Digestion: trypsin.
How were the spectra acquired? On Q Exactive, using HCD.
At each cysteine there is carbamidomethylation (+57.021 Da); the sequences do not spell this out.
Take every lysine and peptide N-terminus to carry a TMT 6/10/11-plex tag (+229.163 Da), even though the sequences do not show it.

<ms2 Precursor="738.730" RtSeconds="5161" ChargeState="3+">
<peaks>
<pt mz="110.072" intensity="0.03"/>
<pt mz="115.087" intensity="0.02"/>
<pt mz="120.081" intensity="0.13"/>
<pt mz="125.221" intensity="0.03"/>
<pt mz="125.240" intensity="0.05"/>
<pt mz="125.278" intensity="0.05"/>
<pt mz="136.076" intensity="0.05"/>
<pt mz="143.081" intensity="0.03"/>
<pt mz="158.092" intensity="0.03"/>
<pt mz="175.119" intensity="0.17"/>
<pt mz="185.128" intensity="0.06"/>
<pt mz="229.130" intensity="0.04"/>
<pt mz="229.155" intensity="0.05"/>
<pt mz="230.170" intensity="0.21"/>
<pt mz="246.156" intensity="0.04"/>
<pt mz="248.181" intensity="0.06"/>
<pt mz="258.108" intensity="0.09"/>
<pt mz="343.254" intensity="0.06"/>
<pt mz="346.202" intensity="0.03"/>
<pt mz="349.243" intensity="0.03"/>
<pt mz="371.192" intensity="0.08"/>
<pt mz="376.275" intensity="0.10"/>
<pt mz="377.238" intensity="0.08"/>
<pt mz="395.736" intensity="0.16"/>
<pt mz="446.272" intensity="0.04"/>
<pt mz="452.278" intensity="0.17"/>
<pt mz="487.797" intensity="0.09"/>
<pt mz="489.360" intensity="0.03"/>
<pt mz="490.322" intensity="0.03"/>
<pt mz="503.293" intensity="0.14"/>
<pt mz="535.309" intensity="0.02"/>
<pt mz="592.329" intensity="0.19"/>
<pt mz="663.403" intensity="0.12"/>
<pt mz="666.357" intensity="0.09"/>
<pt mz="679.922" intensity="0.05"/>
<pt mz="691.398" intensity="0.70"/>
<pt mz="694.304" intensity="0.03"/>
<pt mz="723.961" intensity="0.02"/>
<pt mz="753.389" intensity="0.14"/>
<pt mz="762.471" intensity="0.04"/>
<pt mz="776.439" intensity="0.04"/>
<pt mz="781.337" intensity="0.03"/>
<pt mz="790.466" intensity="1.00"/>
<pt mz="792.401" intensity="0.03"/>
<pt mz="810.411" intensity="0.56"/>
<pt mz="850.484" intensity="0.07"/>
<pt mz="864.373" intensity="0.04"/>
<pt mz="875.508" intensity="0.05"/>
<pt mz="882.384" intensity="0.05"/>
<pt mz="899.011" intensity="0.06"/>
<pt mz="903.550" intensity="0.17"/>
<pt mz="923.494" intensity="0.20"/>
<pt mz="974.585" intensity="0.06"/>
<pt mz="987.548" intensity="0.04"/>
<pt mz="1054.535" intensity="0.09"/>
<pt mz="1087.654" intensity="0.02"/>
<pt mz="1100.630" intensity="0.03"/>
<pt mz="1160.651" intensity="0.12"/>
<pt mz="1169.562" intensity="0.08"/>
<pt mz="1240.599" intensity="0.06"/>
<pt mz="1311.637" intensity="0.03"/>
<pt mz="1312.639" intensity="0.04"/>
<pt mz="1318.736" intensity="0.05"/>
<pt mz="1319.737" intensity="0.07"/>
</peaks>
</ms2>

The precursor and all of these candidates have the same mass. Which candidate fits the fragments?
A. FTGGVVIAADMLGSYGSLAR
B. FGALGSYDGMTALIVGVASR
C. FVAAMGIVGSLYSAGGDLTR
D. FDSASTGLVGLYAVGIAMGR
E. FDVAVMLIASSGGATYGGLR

Candidate A, FTGGVVIAADMLGSYGSLAR.

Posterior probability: 99%
Identified fragments:
| m/z | ion |
|---|---|
| 115.087 | internal AA-CO |
| 120.081 | imm F |
| 136.076 | imm Y |
| 143.081 | internal AA |
| 158.092 | y1-NH3 |
| 175.119 | y1 |
| 185.128 | internal IA |
| 229.130 | y2-NH3 |
| 230.170 | tag ion |
| 246.156 | y2 |
| 258.108 | internal AAD |
| 349.243 | a1 |
| 371.192 | internal IAAD |
| 377.238 | b1 |
| 446.272 | y4 |
| 503.293 | y5 |
| 535.309 | b3 |
| 592.329 | b4 |
| 663.403 | a5 |
| 666.357 | y6 |
| 691.398 | b5 |
| 753.389 | y7 |
| 762.471 | a6 |
| 790.466 | b6 |
| 792.401 | y8-H2O |
| 810.411 | y8 |
| 903.550 | b7 |
| 923.494 | y9 |
| 974.585 | b8 |
| 1054.535 | y10 |
| 1160.651 | b10 |
| 1169.562 | y11 |
| 1240.599 | y12 |
| 1311.637 | y13 |
| 1312.639 | y13 M+1 |